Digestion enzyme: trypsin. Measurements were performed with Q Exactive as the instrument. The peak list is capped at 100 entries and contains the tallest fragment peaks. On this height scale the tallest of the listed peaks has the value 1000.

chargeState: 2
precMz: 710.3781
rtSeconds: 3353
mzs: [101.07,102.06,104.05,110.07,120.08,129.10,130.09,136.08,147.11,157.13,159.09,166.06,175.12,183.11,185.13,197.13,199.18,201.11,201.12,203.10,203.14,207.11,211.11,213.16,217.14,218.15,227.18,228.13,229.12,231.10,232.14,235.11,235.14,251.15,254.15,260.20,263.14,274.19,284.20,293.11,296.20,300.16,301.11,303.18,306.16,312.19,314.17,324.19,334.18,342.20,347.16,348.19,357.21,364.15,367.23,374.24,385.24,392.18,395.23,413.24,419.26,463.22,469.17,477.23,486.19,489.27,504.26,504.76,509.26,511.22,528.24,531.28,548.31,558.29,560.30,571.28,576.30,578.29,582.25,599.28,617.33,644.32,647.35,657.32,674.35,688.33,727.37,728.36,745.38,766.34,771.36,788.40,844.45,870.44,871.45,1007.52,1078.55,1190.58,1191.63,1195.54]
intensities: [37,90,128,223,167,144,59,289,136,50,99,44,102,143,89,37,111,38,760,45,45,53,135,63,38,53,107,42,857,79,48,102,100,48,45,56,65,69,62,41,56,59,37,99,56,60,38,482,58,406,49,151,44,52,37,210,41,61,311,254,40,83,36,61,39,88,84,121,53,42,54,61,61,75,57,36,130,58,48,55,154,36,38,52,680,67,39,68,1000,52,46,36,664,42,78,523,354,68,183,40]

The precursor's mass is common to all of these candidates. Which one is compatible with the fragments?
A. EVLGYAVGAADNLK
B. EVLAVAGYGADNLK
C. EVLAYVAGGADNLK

C; EVLAYVAGGADNLK. Matched b and y ions: 9 for A, 13 for B and 16 for C.

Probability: 99%
Peak identities: 147.11 is y1 +K; 260.20 is y2 +L; 374.24 is y3 +N; 489.27 is y4 +D; 560.30 is y5 +A; 617.33 is y6 +G; 674.35 is y7 +G; 745.38 is y8 +A; 844.45 is y9 +V; 1007.52 is y10 +Y; 1078.55 is y11 +A; 1191.63 is y12 +L; 229.12 is b2 +EV; 342.20 is b3 +L; 413.24 is b4 +A; 576.30 is b5 +Y; 129.10 is y1-H2O; 130.09 is y1-NH3; 357.21 is y3-NH3; 657.32 is y7-NH3; 727.37 is y8-H2O; 728.36 is y8-NH3; 211.11 is b2-H2O; 324.19 is b3-H2O; 395.23 is b4-H2O; 558.29 is b5-H2O; 102.06 is a1; 201.12 is a2; 385.24 is a4; 548.31 is a5; 157.13 is internal-LA-CO; 185.13 is internal-LA; 207.11 is internal-AY-CO; 213.16 is internal-VL; 228.13 is internal-NL; 235.11 is internal-AY; 235.14 is internal-YV-CO; 263.14 is internal-YV; 284.20 is internal-VLA; 301.11 is internal-ADN; 348.19 is internal-LAY; 136.08 is Imm-Y